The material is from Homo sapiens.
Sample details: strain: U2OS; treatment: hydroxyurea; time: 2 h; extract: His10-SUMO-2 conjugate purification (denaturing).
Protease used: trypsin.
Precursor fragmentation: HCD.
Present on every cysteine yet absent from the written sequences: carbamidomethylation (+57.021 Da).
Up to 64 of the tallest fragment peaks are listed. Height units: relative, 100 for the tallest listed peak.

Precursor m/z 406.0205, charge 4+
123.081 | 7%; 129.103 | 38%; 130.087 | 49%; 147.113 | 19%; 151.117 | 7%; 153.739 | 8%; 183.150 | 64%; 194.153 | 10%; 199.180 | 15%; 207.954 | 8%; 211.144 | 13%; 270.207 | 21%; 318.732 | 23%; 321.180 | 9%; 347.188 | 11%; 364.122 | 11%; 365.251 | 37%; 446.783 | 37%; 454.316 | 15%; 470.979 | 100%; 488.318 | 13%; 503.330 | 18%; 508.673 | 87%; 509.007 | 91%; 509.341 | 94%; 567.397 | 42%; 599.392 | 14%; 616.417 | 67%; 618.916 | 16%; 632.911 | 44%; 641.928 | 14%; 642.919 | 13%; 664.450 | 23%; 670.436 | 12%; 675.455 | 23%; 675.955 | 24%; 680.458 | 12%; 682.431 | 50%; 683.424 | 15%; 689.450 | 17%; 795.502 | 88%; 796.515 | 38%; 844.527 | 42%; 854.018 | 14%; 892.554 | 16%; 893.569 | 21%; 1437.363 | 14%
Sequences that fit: {"PLLRALLDIIRSLK": "confident, 99%"}
Modifications: none
Elemental formula: C75H137N21O18
Calculated mass: 1620.0450 Da
Share of listed intensity explained: 58%
Bond coverage: 8 of 13
Species: Homo sapiens
Order taken from the database: L3-L6, R11-L13
Peaks accounted for:
147.11 → y1
503.33 → y4
616.42 → y5
365.25 → y6++
844.53 → y7
470.98 → y12+++
508.67 → y13+++
211.14 → b2
664.45 → b6
892.55 → b8
446.78 → b8++
129.10 → y1-H2O
130.09 → y1-NH3
599.39 → y5-NH3
183.15 → a2
454.32 → internal LLRA
509.01 → y13+++ M+1
509.34 → y13+++ M+2